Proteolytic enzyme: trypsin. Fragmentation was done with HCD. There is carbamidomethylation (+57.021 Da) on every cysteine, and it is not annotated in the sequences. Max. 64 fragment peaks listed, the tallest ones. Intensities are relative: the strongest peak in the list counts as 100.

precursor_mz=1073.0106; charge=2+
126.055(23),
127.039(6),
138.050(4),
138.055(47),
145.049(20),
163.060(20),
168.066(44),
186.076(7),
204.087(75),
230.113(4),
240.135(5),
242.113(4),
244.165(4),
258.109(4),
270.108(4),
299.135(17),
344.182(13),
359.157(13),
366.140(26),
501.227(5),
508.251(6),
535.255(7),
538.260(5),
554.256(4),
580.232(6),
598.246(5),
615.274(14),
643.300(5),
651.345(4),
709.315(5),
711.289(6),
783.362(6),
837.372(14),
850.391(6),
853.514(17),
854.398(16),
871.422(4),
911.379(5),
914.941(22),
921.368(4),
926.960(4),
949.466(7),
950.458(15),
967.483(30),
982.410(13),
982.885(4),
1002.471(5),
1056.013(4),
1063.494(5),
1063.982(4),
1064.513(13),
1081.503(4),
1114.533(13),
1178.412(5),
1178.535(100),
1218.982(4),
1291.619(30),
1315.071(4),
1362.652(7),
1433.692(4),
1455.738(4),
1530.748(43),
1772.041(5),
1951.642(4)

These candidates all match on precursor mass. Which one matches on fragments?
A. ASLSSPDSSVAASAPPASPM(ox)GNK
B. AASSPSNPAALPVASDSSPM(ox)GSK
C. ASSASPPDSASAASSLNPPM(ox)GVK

B (AASSPSNPAALPVASDSSPM(ox)GSK). In terms of matched b and y ions, the counts are 2 for A, 16 for B and 4 for C.

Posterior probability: 99%
Identified fragments:
b3: 230.113
internal PAA: 240.135
b4-H2O: 299.135
internal SSPS: 359.157
b6: 501.227
y5: 535.255
internal PSNPAA: 538.260
b7-NH3: 598.246
b7: 615.274
y7: 709.315
b9: 783.362
b10-NH3: 837.372
b10: 854.398
y9: 911.379
y19^2+: 914.941
b11-H2O: 949.466
b11-NH3: 950.458
b11: 967.483
y10: 982.410
y12-CH4SO: 1114.533
y12: 1178.535
y13: 1291.619
y14: 1362.652
y15: 1433.692
y16: 1530.748